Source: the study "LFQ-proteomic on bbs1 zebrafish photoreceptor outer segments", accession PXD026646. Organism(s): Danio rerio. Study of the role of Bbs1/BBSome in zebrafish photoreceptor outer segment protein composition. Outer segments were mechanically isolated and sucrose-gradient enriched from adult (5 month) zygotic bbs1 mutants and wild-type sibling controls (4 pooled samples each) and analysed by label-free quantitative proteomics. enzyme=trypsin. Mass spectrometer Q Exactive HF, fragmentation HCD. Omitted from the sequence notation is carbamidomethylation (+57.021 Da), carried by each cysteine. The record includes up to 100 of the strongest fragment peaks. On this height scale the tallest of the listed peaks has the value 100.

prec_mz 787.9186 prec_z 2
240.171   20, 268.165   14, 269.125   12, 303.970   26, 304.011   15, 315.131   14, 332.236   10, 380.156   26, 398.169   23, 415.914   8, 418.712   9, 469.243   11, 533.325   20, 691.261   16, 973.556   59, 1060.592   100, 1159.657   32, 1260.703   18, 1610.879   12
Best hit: EGQTVSPETISLSVK
Estimated probability: 90%
Modifications: none
Elemental formula: C67H115N17O26
Calculated mass: 1573.8199 Da
Cleavages seen: 5 of 14
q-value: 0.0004
Source protein: Dynamin-like GTPase OPA1, mitochondrial (opa1, Q5U3A7)
Observed mass: 1573.823 Da
Annotation: 533.33 y5, 973.56 y9, 1060.59 y10, 1159.66 y11, 1260.70 y12, 315.13 b3, 398.17 b4-H2O